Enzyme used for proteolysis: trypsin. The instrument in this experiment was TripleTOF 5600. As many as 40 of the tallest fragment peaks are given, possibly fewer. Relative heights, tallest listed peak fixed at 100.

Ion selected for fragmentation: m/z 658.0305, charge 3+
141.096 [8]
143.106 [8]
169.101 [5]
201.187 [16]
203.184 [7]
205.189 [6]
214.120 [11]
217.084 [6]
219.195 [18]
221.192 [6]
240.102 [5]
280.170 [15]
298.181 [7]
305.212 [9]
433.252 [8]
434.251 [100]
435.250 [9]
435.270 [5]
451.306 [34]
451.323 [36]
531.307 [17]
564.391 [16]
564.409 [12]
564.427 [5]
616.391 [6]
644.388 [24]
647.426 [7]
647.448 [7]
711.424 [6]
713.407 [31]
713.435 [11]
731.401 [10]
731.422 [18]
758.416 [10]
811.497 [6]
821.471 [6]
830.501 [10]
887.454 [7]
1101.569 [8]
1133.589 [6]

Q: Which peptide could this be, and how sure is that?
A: [iTRAQ8plex]-EPISVSSEQM[Oxidation]LK[iTRAQ8plex] (high, 99%)

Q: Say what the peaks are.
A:
- 305.212: cleaved tag
- 434.251: b1
- 451.323: y1
- 531.307: b2
- 564.409: y2
- 616.391: a3
- 644.388: b3
- 711.424: y3
- 713.407: b4-H2O
- 731.422: b4
- 830.501: b5
- 1133.589: b8

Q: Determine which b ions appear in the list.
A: b1, b2, b3, b4, b5 and b8.

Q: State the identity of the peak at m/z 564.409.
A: m/z 564.409 is due to y2, that is, the last 2 residues (LK), charge 1+.

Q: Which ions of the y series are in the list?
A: y1, y2 and y3.

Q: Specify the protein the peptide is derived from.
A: Carbonic anhydrase (CA2, A0ABI7XXQ5), residues 216 to 227.